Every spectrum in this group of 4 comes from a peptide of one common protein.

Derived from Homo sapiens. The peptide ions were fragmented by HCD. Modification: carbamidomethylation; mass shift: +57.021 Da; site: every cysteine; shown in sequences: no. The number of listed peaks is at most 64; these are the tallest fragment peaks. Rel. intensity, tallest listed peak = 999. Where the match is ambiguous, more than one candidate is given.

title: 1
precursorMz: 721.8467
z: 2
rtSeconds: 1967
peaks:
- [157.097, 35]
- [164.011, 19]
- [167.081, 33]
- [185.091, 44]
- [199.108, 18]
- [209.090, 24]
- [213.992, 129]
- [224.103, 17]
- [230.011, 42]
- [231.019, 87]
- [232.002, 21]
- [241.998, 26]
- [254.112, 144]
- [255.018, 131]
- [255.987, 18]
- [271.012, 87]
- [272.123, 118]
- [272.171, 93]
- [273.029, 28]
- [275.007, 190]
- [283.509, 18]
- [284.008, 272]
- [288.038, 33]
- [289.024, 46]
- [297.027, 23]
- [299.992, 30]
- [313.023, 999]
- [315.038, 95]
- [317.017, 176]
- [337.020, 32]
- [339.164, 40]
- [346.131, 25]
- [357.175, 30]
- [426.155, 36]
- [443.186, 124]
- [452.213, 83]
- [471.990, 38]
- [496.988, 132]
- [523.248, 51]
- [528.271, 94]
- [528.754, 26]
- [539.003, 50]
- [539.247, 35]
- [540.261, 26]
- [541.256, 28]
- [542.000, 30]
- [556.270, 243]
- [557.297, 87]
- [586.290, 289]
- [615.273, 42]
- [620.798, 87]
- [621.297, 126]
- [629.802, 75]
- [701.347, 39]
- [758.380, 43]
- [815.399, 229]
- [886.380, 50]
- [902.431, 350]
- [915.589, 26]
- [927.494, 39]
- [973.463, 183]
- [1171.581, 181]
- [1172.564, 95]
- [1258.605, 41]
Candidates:
  PSSPTASGGGSPTSPR [0.99]
Labelled peaks: a2 at 157.097, b2-H2O at 167.081, b2 at 185.091, b3-H2O at 254.112, b3 at 272.123, y2 at 272.171, int(SPTA) at 357.175, b5-H2O at 452.213, b6-H2O at 523.248, y12-H2O^2 at 528.754, b6 at 541.256, y5 at 557.297, y13^2 at 586.290, y14-H2O^2 at 620.798, y14-NH3^2 at 621.297, y14^2 at 629.802, y7 at 701.347, y8 at 758.380, y9 at 815.399, b11 at 886.380, y10 at 902.431, y11 at 973.463, y13 at 1171.581, y14 at 1258.605

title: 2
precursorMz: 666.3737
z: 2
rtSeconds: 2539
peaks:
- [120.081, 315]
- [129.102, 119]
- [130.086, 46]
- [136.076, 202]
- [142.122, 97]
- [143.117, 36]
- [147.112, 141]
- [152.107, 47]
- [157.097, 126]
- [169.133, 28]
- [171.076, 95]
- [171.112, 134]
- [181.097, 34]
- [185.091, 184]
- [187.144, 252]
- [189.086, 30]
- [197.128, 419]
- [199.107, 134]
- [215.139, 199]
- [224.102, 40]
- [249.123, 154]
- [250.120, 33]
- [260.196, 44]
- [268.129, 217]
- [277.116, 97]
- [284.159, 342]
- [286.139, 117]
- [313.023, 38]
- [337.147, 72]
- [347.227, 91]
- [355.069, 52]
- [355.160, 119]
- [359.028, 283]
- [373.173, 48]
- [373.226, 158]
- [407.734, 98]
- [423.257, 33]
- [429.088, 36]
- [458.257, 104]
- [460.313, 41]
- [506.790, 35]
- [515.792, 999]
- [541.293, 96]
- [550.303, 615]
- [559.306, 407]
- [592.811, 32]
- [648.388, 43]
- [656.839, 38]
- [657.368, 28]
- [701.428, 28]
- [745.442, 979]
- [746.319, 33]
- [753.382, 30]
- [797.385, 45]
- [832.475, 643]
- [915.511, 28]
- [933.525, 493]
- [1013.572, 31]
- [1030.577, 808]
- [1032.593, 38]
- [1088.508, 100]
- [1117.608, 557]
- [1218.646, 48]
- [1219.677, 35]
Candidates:
  LTSPTSPSTLSLK [0.99]
Labelled peaks: y1-H2O at 129.102, y1-NH3 at 130.086, y1 at 147.112, int(SP-CO) at 157.097, int(TS-H2O) at 171.076, int(PT-CO) at 171.112, int(PT-H2O) at 181.097, int(SP) at 185.091, a2 at 187.144, int(TS) at 189.086, b2-H2O at 197.128, int(PT) at 199.107, b2 at 215.139, y2 at 260.196, int(TSP-H2O) at 268.129, b3-H2O at 284.159, int(TSP) at 286.139, y3 at 347.227, int(SPTS) at 373.173, y7^2 at 373.226, y8-H2O^2 at 407.734, y9-H2O^2 at 458.257, y4 at 460.313, y10-H2O^2 at 506.790, y10^2 at 515.792, y11-H2O^2 at 550.303, y11^2 at 559.306, y6 at 648.388, prec-H2O^2 at 657.368, y7 at 745.442, b8-H2O at 753.382, y8 at 832.475, y9-H2O at 915.511, y9 at 933.525, y10 at 1030.577, y11 at 1117.608, y12 at 1218.646

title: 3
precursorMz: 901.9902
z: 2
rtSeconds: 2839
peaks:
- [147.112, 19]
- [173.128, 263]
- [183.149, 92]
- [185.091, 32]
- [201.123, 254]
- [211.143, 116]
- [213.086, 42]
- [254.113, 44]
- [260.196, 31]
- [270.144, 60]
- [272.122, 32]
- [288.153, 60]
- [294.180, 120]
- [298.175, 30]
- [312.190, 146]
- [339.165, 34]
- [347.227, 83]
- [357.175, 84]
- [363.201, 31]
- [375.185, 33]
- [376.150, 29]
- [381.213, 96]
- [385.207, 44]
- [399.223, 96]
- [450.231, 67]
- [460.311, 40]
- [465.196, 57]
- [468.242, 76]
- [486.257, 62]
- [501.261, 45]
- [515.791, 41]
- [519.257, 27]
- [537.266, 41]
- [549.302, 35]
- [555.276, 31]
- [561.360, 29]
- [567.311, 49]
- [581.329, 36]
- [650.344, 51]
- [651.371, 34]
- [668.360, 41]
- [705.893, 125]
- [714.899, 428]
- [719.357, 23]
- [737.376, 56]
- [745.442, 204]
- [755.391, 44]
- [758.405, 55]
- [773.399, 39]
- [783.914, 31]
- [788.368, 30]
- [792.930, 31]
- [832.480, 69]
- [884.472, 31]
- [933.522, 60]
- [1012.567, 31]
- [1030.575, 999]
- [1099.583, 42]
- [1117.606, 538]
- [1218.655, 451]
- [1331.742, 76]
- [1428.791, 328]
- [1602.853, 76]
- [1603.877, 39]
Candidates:
  TVSSPLTSPTSPSTLSLK [0.99]
Labelled peaks: y1 at 147.112, a2 at 173.128, int(PL-CO) at 183.149, int(SP) at 185.091, b2 at 201.123, int(PL) at 211.143, int(SSP-H2O) at 254.113, y2 at 260.196, b3-H2O at 270.144, int(SSP) at 272.122, b3 at 288.153, int(PLT-H2O) at 294.180, int(SPL) at 298.175, int(PLT) at 312.190, y3 at 347.227, b4-H2O at 357.175, b4 at 375.185, int(SSPL) at 385.207, int(SPLT) at 399.223, y4 at 460.311, int(PSTLS) at 486.257, y10^2 at 515.791, y5 at 561.360, b6-H2O at 567.311, b7-H2O at 668.360, y14-H2O^2 at 705.893, y14^2 at 714.899, y7 at 745.442, b8-H2O at 755.391, b8 at 773.399, y16-H2O^2 at 792.930, y8 at 832.480, y9 at 933.522, y10-H2O at 1012.567, y10 at 1030.575, y11 at 1117.606, y12 at 1218.655, y13 at 1331.742, y14 at 1428.791, y16 at 1602.853

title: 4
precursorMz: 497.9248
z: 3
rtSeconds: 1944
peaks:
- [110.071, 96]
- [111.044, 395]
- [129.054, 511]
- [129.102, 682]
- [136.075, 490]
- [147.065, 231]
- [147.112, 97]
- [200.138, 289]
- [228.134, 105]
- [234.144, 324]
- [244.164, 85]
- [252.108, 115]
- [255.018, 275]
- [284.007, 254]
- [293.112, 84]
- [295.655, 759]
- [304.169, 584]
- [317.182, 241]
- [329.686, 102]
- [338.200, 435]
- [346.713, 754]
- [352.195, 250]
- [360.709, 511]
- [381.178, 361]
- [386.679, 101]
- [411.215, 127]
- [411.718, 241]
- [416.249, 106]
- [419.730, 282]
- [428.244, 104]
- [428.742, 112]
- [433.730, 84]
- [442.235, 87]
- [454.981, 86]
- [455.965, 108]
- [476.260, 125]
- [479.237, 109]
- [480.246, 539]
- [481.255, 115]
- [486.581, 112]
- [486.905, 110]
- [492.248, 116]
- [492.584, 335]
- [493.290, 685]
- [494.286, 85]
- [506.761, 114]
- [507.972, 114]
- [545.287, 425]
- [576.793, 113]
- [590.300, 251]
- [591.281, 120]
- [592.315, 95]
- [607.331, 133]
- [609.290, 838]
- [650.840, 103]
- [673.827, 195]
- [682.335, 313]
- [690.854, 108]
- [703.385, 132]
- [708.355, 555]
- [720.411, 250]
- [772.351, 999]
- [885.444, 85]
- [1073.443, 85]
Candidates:
  KLNHNLYEVM(+15.99)SK [0.99]
Labelled peaks: imm. H at 110.071, y1-H2O at 129.102, imm. Y at 136.075, y1 at 147.112, int(LN-CO) at 200.138, int(LN) at 228.134, y2 at 234.144, int(NH) at 252.108, int(YE) at 293.112, b5-NH3^2 at 295.655, b5^2 at 304.169, y3-CH4SO at 317.182, b6-NH3^2 at 352.195, b6^2 at 360.709, y3 at 381.178, y6^2 at 386.679, y4-CH4SO at 416.249, b7-NH3^2 at 433.730, b7^2 at 442.235, b4-NH3 at 476.260, int(LNHN) at 479.237, y4 at 480.246, prec-NH3^3 at 492.248, b4 at 493.290, b8^2 at 506.761, y5-CH4SO at 545.287, b5-NH3 at 590.300, y5-H2O at 591.281, b5 at 607.331, y5 at 609.290, y11-NH3^2 at 673.827, y11^2 at 682.335, b6-NH3 at 703.385, y6-CH4SO at 708.355, b6 at 720.411, y6 at 772.351, y7 at 885.444

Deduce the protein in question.
Bridging integrator 2 (BIN2, Q9UBW5).

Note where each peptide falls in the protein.
KLNHNLYEVMSK (226-237), TVSSPLTSPTSPSTLSLK (270-287), LTSPTSPSTLSLK (275-287), PSSPTASGGGSPTSPR (434-449).

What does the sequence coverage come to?
Covered: 46 of 565 residues = 8%.